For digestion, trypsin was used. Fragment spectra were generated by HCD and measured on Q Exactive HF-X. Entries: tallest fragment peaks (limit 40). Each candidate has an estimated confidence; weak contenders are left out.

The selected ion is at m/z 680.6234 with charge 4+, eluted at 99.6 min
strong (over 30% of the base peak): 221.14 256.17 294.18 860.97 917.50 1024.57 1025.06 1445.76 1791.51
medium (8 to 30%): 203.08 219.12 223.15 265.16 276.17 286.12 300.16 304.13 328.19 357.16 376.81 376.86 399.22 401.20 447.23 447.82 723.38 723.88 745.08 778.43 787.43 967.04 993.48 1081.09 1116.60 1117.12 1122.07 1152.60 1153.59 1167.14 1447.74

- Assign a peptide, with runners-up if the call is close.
  ALAMTALDVIFKPELLEGIREDFK
Confidence: 99%

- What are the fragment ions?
  294.18 = y2 | 993.48 = y8 | 1445.76 = y12 | 723.38 = y12 2+ | 787.43 = y13 2+ | 860.97 = y14 2+ | 917.50 = y15 2+ | 967.04 = y16 2+ | 1024.57 = y17 2+ | 1081.09 = y18 2+ | 1116.60 = y19 2+ | 1167.14 = y20 2+ | 778.43 = y20 3+ | 256.17 = b3 | 276.17 = y2-H2O | 203.08 = internal AM | 286.12 = internal AMT-H2O | 304.13 = internal AMT | 328.19 = internal LDV | 399.22 = internal ALDV | 401.20 = internal TALD | 723.88 = y12 2+ M+1 | 1025.06 = y17 2+ M+1

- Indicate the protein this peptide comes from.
  Xaa-Arg dipeptidase (PM20D2, Q8IYS1), residues 400 to 423.